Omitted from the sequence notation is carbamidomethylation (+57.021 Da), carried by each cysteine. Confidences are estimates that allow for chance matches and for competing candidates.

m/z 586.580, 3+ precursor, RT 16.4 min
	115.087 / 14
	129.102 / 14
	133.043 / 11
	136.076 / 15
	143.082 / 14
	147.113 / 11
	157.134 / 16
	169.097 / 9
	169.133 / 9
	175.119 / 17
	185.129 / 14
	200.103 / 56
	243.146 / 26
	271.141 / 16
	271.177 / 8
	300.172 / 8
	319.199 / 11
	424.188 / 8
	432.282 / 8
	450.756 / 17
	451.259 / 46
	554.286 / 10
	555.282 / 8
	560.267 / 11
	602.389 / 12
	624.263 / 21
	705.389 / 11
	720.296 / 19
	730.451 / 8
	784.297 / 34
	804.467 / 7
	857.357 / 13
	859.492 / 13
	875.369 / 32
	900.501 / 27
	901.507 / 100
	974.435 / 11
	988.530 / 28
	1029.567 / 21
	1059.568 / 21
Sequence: GGTPHFDYVCSEM[Oxidation]NK
Reliability: strong
PTMs: oxidation on M13
Elemental formula: C74H108N20O26S2
Calculated monoisotopic mass: 1756.7185 Da
Explained intensity: 29%
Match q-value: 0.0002
From protein: 6,7-dimethyl-8-ribityllumazine synthase (ribH, Q9KPU4)
Position in protein: 85-99
Species: Vibrio cholerae
Neutral mass: 1756.718 Da
Order taken from the database: G1-Y8, S11-N14
Annotation:
m/z 129.102: y(1)-H2O
m/z 133.043: imm(C(cam))
m/z 136.076: imm(Y)
m/z 147.113: y(1)
m/z 243.146: y(2)-H2O
m/z 560.267: y(5)-CH4SO
m/z 624.263: y(5)
m/z 720.296: y(6)-CH4SO
m/z 784.297: y(6)
m/z 857.357: b(8)-H2O
m/z 875.369: b(8)
m/z 974.435: b(9)

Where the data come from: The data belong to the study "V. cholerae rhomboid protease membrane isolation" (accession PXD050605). Organism: Vibrio cholerae O1 biovar El Tor str. N16961. Membrane fractions of Vibrio cholerae wild type, a glpG deletion mutant and an rssP insertion mutant were compared by label-free proteomics. The aim was to find proteins that need the rhomboid proteases GlpG or RssP for membrane localization. The sample: strain: N16961; material: membrane fraction; fraction: gel band 10. Peptides were generated by digestion with trypsin. The experiment used Orbitrap Fusion Lumos as its mass spectrometer.